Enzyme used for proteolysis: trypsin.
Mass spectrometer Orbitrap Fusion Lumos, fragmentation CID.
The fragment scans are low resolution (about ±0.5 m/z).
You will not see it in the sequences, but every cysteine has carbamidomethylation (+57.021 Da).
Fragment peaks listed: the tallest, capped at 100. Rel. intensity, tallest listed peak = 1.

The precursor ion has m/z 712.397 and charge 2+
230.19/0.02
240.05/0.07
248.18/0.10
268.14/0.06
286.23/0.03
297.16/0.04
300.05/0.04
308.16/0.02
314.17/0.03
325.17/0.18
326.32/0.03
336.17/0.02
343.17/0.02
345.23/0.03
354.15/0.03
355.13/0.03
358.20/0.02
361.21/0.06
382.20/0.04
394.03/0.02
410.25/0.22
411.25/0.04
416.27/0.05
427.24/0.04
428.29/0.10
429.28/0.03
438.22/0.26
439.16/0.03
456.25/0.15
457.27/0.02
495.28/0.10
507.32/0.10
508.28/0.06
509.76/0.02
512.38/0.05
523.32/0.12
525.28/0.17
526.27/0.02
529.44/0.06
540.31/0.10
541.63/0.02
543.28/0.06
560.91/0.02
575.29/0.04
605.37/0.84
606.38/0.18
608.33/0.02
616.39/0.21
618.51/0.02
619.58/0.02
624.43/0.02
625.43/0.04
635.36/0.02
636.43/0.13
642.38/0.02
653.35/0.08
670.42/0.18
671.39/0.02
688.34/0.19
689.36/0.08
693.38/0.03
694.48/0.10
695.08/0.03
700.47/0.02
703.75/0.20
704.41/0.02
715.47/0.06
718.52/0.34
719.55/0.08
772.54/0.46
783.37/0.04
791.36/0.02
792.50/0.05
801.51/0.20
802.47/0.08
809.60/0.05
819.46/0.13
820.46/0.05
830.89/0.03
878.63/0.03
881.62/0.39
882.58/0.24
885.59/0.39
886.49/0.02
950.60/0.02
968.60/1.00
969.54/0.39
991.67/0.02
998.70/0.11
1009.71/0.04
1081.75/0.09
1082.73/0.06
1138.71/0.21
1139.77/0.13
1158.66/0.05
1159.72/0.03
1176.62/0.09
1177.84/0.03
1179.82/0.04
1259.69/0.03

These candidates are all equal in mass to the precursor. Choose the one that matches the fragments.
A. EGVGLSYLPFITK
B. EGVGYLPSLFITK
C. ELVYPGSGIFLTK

A fits best. In terms of matched b and y ions, the counts are 17 for A, 11 for B and 7 for C.

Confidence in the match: 99%
Marked peaks: 248.18: y2+ +TK | 361.21: y3+ +I | 605.37: y5+ +PF | 718.52: y6+ +L | 881.62: y7+ +Y | 968.60: y8+ +S | 1081.75: y9+ +L | 1138.71: y10+ +G | 286.23: b3+ +EGV | 343.17: b4+ +G | 456.25: b5+ +L | 543.28: b6+ +S | 819.46: b8+ +YL | 1176.62: b11+ +PFI | 230.19: y2-H2O+ | 700.47: y6-H2O+ | 950.60: y8-H2O+ | 268.14: b3-H2O+ | 325.17: b4-H2O+ | 438.22: b5-H2O+ | 525.28: b6-H2O+ | 688.34: b7-H2O+ | 801.51: b8-H2O+ | 1158.66: b11-H2O+ | 1259.69: b12-H2O+ | 428.29: a5+ | 703.75: precursor-H2O++ | 439.16: b5-H2O+ iso1 | 457.27: b5+ iso1 | 606.38: y5+ iso1 | 689.36: b7-H2O+ iso1 | 719.55: y6+ iso1 | 802.47: b8-H2O+ iso1 | 820.46: b8+ iso1 | 882.58: y7+ iso1 | 969.54: y8+ iso1 | 1082.73: y9+ iso1 | 1139.77: y10+ iso1 | 1159.72: b11-H2O+ iso1